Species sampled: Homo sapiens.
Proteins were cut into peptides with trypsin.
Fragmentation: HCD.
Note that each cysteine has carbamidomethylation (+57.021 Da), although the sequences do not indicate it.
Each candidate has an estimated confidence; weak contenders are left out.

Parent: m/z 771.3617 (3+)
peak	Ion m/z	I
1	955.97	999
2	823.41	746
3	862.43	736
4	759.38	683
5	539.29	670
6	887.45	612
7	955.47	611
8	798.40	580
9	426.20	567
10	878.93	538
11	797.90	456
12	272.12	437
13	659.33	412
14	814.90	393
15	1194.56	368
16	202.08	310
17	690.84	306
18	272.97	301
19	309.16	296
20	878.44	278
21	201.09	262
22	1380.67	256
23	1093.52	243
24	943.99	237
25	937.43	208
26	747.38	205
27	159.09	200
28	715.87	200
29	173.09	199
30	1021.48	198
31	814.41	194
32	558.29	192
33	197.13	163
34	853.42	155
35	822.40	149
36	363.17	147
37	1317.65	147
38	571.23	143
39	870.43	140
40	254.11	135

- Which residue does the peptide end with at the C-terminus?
  Arginine (R).

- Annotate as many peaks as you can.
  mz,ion
159.09,Imm-W
173.09,a2
201.09,b2
254.11,b3-H2O
272.12,b3
571.23,b5-H2O
690.84,y12²⁺
747.38,y13²⁺
797.90,y14²⁺
798.40,y14²⁺ 13C
822.40,y6
853.42,y15-H2O²⁺
862.43,y15²⁺
937.43,y7
955.47,y16²⁺
955.97,y16²⁺ 13C
1093.52,y9
1194.56,y10
1380.67,y12

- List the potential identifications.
  1. EAAMWETLSVTGVDKEMMQR (very strong, 99%)

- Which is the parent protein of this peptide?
  Dynein axonemal assembly factor 4 (DNAAF4, Q8WXU2), residues 79 to 98.

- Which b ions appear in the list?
  b2 and b3.

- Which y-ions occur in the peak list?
  y6, y7, y9, y10, y12, y13, y14, y15 and y16.